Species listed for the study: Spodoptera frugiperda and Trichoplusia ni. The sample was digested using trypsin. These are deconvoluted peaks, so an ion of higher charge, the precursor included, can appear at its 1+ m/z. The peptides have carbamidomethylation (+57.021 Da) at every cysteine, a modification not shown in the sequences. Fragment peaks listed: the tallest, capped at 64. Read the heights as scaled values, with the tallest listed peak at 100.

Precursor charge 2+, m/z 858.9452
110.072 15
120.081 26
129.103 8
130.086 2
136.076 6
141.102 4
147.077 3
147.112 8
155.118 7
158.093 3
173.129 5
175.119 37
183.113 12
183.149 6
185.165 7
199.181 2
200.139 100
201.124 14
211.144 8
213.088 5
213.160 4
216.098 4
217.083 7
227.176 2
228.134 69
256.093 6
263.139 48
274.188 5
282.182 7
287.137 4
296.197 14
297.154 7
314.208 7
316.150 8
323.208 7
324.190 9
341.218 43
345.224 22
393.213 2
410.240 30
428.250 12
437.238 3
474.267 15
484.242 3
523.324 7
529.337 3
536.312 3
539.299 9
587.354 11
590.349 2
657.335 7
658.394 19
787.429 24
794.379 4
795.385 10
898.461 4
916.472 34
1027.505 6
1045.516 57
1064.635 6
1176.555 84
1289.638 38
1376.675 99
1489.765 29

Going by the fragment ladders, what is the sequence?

The precursor appears at m/z 858.9452 with charge 2+; its neutral mass is 1715.876 Da.

y ions read from the C-terminal end; the starting point is water plus a proton (19.018):
y1 175.119: +156.101 = R
y2 274.188: +99.069 = V
y3 345.224: +71.036 = A
y4 474.267: +129.043 = E
y5 587.354: +113.087 = L/I
y6 658.394: +71.040 = A
y7 787.429: +129.035 = E
y8 916.472: +129.043 = E
y9 1045.516: +129.044 = E
y10 1176.555: +131.039 = M
y11 1289.638: +113.083 = L/I
y12 1376.675: +87.037 = S
y13 1489.765: +113.090 = L/I
Difference between MH+ and the last y ion: 227.12 = a mass that would fit L/I + N, or Q + V

From a start of one proton (1.007), the b ions read from the N-terminal end:
b2 228.134: +227.127 = a mass that would fit A + R, or L/I + N, or Q + V
b3 341.218: +113.084 = L/I
b4 428.250: +87.032 = S

So far the sequence reads (227.127 Da)LSLMEEEALEAVR, with masses in place of the unread parts. Each L may be isoleucine.

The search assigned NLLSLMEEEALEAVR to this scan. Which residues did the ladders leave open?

Gap 227.127 -> NL (227.127)
Total: 1715.876 Da calculated, 1715.876 Da from the precursor.

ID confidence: firm
Fragment assignments:
- 158.09: y1-NH3
- 173.13: internal LS-CO
- 175.12: y1
- 183.11: internal LS-H2O
- 199.18: internal LL-CO
- 200.14: a2
- 201.12: internal LS
- 227.18: internal LL
- 228.13: b2
- 274.19: y2
- 296.20: internal LLS-H2O
- 314.21: internal LLS
- 323.21: b3-H2O
- 324.19: b3-NH3
- 341.22: b3
- 345.22: y3
- 410.24: b4-H2O
- 428.25: b4
- 474.27: y4
- 523.32: b5-H2O
- 587.35: y5
- 658.39: y6
- 787.43: y7
- 898.46: y8-H2O
- 916.47: y8
- 1027.51: y9-H2O
- 1045.52: y9
- 1176.56: y10
- 1289.64: y11
- 1376.68: y12
- 1489.77: y13